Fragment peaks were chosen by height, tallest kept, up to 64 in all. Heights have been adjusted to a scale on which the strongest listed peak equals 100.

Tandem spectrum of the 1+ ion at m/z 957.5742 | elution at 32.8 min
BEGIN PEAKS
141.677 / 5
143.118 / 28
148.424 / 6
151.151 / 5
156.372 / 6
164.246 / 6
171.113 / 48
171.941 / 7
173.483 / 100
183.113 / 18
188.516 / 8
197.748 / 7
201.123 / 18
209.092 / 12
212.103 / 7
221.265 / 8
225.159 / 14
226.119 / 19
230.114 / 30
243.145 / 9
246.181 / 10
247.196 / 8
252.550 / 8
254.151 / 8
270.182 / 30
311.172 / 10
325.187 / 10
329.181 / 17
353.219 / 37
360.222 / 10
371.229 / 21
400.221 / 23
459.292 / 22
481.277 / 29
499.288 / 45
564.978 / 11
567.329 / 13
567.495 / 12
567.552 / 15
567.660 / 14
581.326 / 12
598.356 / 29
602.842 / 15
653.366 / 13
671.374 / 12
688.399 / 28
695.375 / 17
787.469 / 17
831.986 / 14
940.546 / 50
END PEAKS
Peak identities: a2 at 143.118, b2 at 171.113, internal VT-H2O at 183.113, internal VT at 201.123, internal TQ-H2O at 212.103, internal TQ at 230.114, internal NK at 243.145, y2 at 246.181, b3 at 270.182, internal VTQ-H2O at 311.172, internal VTQ at 329.181, b4-H2O at 353.219, y3 at 360.222, b4 at 371.229, y4 at 459.292, b5-H2O at 481.277, b5 at 499.288, b6-NH3 at 581.326, b6 at 598.356, y6-NH3 at 671.374, y6 at 688.399, b7-NH3 at 695.375, y7 at 787.469, prec-NH3 at 940.546
Ranked matches: {"AVVTQVNKV": "almost certain"}
Calculated mass: 956.5655 Da
Error: +1.5 ppm
Share of listed intensity explained: 60%
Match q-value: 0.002
Source protein: DNA-directed RNA polymerase II subunit RPB7 (POLR2G, P62487)
Protein positions: 87-95
Species: Homo sapiens
Precursor neutral mass: 956.567 Da

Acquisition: Source species: Homo sapiens. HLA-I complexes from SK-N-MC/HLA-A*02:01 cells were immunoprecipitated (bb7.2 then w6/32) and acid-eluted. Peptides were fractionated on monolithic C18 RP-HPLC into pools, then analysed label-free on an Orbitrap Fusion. The sample: run type: fraction series; strain: SK-N-MC expressing HLA-A*02:01; material: cells; health: Ewing sarcoma; treatment: untreated; extract: HLA class I peptides (bb7.2 immunoprecipitation); fraction: 1. The samples were not digested with a protease. Data were collected on Orbitrap Fusion.